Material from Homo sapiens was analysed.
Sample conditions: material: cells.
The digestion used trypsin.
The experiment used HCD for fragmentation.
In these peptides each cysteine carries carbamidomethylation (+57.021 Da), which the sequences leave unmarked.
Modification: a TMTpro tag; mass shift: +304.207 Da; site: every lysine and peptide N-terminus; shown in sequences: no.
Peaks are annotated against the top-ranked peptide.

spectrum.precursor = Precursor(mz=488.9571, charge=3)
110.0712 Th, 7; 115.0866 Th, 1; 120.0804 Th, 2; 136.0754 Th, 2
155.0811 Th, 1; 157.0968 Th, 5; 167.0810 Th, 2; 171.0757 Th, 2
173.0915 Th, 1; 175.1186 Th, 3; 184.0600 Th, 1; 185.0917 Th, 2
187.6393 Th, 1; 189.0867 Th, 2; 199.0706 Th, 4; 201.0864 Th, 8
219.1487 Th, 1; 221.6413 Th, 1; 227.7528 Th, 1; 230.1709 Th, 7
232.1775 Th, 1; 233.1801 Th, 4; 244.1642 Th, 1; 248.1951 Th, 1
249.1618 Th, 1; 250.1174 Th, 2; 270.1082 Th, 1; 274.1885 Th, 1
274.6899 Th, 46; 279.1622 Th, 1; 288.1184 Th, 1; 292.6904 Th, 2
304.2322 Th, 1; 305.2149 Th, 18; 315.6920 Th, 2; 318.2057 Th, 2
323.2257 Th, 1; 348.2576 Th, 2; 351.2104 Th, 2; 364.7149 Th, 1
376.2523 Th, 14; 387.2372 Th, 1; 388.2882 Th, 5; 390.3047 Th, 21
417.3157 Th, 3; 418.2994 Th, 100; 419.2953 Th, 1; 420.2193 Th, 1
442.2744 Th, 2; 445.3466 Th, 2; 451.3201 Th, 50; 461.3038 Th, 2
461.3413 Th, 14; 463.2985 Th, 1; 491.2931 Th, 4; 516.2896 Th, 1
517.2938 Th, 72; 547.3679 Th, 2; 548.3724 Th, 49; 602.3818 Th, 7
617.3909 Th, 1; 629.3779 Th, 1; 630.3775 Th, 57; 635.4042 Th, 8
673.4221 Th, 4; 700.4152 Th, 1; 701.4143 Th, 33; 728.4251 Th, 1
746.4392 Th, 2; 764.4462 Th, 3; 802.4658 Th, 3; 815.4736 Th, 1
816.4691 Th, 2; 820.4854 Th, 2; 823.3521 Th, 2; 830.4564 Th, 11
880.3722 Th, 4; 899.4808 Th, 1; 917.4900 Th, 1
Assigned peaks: 517.2938: b2 | 630.3775: b3 | 451.3201: y1 | 548.3724: y2 | 274.6899: y2²⁺ | 701.4143: b4 | 305.2149: tag ion | 830.4564: b5 | 201.0864: internal AE | 635.4042: y3 | 602.3818: a3 | 157.0968: internal SP-CO | 673.4221: a4 | 802.4658: a5 | 764.4462: y4 | 746.4392: y4-H2O | 318.2057: y3²⁺ | 185.0917: internal SP | 167.0810: internal SP-H2O | 173.0915: internal AE-CO | 917.4900: b6 | 617.3909: y3-H2O | 899.4808: b6-H2O | 270.1082: internal AES-H2O | 288.1184: internal AES
First choice: PDLAESPK
ID confidence: 90%
Modifications: only the fixed ones
Molecular formula: C53[13C]14H111N11[15N]4O20